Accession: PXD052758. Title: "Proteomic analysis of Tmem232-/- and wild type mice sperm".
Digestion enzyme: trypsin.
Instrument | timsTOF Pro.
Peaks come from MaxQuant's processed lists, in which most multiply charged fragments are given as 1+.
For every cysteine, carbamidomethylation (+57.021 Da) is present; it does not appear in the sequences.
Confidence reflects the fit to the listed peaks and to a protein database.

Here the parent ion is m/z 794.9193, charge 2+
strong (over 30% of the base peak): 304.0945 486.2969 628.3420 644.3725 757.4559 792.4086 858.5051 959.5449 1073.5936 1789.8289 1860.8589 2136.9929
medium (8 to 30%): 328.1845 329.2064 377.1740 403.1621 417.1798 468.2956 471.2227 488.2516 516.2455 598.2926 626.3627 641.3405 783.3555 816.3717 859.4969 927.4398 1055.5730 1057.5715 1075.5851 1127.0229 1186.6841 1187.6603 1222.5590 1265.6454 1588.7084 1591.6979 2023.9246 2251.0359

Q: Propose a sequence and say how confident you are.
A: GMDVINTTLGTPTIR
Certainty: 0.99
Other candidates: none close

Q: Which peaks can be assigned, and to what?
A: 486.2969 [y4], 644.3725 [y6], 757.4559 [y7], 858.5051 [y8], 959.5449 [y9], 1073.5936 [y10], 1186.6841 [y11], 304.0945 [b3], 403.1621 [b4], 516.2455 [b5], 468.2956 [y4-H2O], 626.3627 [y6-H2O], 1055.5730 [y10-H2O], 488.2516 [a5], 328.1845 [int. DVI]

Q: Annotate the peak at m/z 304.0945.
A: The peak at m/z 304.0945 comes from b3, that is, the first 3 residues (GMD), charge 1+.

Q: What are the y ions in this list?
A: y4, y6, y7, y8, y9, y10 and y11.

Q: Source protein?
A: EF-hand domain-containing family member B (Efhb, Q8CDU5), residues 398 to 412.

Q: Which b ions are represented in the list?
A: b3, b4 and b5.